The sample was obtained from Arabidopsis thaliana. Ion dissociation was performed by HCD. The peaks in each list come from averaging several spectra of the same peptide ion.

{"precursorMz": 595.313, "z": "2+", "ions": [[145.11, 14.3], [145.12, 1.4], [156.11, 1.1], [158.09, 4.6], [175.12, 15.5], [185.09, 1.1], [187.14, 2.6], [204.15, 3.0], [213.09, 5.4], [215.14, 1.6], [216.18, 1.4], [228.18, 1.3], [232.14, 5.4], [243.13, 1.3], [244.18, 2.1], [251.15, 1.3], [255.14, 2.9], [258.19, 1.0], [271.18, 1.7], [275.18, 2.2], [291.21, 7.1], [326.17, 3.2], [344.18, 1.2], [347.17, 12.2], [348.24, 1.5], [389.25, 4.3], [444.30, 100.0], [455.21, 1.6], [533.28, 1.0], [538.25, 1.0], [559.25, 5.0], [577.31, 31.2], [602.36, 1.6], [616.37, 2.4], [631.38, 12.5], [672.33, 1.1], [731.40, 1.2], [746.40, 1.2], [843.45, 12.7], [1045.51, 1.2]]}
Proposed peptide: [+144.1021]-SDPDLETLR - 99%
Matched intensity: 36%
Cleavages seen: 7 of 8
Organism: Arabidopsis thaliana
Ion assignments:
175.12 y_1
389.25 y_3
631.38 y_5
746.40 y_6
843.45 y_7
232.14 b_1
347.17 b_2
559.25 b_4
672.33 b_5
158.09 y_1-NH3
271.18 y_2-NH3
204.15 a_1
326.17 int PDL
344.18 int LET
455.21 int PDLE
145.11 tag ion